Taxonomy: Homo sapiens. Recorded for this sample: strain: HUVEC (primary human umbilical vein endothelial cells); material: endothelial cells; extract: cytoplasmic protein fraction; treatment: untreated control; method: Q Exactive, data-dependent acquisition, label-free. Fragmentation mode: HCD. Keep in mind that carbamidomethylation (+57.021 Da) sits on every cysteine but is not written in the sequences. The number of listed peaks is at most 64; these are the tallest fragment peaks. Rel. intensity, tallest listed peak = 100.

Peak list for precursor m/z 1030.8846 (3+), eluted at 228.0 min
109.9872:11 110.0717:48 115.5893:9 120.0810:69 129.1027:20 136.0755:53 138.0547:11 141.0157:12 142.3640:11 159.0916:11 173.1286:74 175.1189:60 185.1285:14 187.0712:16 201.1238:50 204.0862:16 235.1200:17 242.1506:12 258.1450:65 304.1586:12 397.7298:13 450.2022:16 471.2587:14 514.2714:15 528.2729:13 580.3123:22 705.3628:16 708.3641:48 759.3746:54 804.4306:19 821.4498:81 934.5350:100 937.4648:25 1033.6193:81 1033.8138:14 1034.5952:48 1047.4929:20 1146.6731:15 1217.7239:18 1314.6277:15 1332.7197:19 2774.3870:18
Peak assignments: y1+ +R = 175.1189, y2+ +E = 304.1586, y4+ +LY = 580.3123, y5+ +Q = 708.3641, y6+ +L = 821.4498, y7+ +I = 934.5350, y8+ +V = 1033.6193, y9+ +L = 1146.6731, y10+ +A = 1217.7239, b2+ +SL = 201.1238, b3+ +G = 258.1450, b5+ +VN = 471.2587, b7+ +PH = 705.3628, b8+ +V = 804.4306, b10++ +NH = 528.2729, b14++ = 759.3746, b17++ +LQD = 937.4648, y3-NH3+ = 450.2022, a2+ = 173.1286, AL internal = 185.1285, AD internal = 187.0712, PH internal = 235.1200, LQ internal = 242.1506, H immonium = 110.0717, Y immonium = 136.0755
Proposed peptide: SLGVNPHVNHLYADLQDALVILQLYER (prob. 99%)
PTMs: none
Mass error: +0.7 ppm
Matched intensity: 74%
Protein match: Plastin-3 (PLS3, P13797)
Protein positions: 409-435
Species: Homo sapiens
Measured neutral mass: 3089.632 Da
Order not fixed by the main ion series: S1-L2, V4-N5, P6-H7, N9-H10, L11-D14, L15-D17, L24-Y25